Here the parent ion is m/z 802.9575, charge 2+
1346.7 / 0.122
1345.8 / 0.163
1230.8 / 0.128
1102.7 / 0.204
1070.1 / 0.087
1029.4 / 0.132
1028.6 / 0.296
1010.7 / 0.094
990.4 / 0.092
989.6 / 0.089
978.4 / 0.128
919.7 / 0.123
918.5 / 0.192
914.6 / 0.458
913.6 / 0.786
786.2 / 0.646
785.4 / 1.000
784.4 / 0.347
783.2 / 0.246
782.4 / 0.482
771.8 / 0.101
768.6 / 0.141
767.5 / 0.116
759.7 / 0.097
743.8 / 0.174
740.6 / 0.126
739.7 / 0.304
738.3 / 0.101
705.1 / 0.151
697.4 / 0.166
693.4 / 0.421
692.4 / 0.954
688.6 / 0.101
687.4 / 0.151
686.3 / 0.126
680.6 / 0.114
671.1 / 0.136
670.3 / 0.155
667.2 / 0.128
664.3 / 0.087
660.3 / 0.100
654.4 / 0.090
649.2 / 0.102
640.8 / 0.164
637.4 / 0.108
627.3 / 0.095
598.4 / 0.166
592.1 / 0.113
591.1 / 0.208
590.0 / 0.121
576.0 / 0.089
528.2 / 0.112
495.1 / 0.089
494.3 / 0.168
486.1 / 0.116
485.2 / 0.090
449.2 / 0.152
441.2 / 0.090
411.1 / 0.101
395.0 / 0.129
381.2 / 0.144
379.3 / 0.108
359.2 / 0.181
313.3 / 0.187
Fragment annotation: 687.4: y6, 913.6: y8 +PE, 1028.6: y9 +D, 692.4: b6, 918.5: b8 +PE, 989.6: b9 +A, 1102.7: b10 +L, 1230.8: b11 +K, 1345.8: b12 +D, 598.4: y5-H2O, 664.3: a6 or b12-H2O++, 693.4: b6 isotope, 914.6: y8 isotope, 919.7: b8 isotope, 1029.4: y9 isotope, 1346.7: b12 isotope
Sequence: VVIHQDPEALKDIK
P(correct): 99%
Share of listed intensity explained: 35%
Protein match: Isoleucine--tRNA ligase, cytoplasmic (IARS1, P41252)
Location: 851-864
Protein's organism: Homo sapiens
Residues whose order the peaks leave open: V1-Q5, P7-E8, I13-K14

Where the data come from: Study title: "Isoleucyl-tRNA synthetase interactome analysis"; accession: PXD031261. The sample was taken from Homo sapiens. Conditions of this sample: strain: HEK293T; material: cells; extract: anti-Flag affinity purification eluate, in-gel tryptic digest. Enzyme: trypsin. Mass spectrometer: Orbitrap Fusion Lumos. Fragmentation method: CID. Expect fragment mass errors of up to 0.5 m/z.